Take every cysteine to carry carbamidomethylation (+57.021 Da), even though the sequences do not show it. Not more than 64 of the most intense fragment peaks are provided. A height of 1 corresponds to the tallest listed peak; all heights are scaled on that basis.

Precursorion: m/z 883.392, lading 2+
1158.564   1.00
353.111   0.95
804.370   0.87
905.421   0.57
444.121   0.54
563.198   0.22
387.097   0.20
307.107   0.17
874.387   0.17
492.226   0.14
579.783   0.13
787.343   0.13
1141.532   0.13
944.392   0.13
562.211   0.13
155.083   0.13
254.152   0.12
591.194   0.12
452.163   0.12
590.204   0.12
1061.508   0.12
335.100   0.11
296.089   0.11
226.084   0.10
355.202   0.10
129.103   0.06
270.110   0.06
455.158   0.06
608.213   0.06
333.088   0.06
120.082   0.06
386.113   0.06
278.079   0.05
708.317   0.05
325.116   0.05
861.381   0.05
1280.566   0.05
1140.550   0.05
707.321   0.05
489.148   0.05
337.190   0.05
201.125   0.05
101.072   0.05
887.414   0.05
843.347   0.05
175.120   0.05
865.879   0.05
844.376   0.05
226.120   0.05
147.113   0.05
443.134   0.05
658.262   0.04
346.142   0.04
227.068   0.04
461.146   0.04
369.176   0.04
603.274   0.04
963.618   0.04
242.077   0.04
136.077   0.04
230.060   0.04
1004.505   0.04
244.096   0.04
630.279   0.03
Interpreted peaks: {"a1": 101.07, "immonium F": 120.08, "y1-H2O": 129.10, "y1": 147.11, "PG internal": 155.08, "VT internal": 201.13, "b2-H2O": 226.08, "b2-NH3": 227.07, "b2": 244.10, "PGV internal": 254.15, "N[Deamidated]CG internal": 333.09, "b3-H2O": 386.11, "b3-NH3": 387.10, "b4-H2O": 443.13, "b4-NH3": 444.12, "b4": 461.15, "y4": 492.23, "y11++": 579.78, "b5-H2O": 590.20, "b5-NH3": 591.19, "b5": 608.21, "PSQCAN internal": 658.26, "y6": 707.32, "y7-NH3": 787.34, "y7": 804.37, "b8-H2O": 843.35, "parent-H2O++": 874.39, "y8-H2O": 887.41, "y8": 905.42, "b9-H2O": 944.39, "y10": 1061.51, "y11-H2O": 1140.55, "y11-NH3": 1141.53, "y11": 1158.56}
Sequences that fit:
* QN[Deamidated]CGFPGVTPSQCANK (98%)
Mods: deamidation on N2; Elemental formula: C72H112N22O26S2; Calculated mass: 1764.7560 Da; Matched intensity: 66%; Bond coverage: 9 of 15; Species: Homo sapiens; Observed mass: 1764.769 Da

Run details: The origin of the sample is Homo sapiens. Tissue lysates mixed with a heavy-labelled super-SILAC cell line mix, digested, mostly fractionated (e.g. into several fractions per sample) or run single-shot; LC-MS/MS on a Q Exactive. The sample: material: cell line. Cleavage enzyme: trypsin. Fragmentation used: HCD.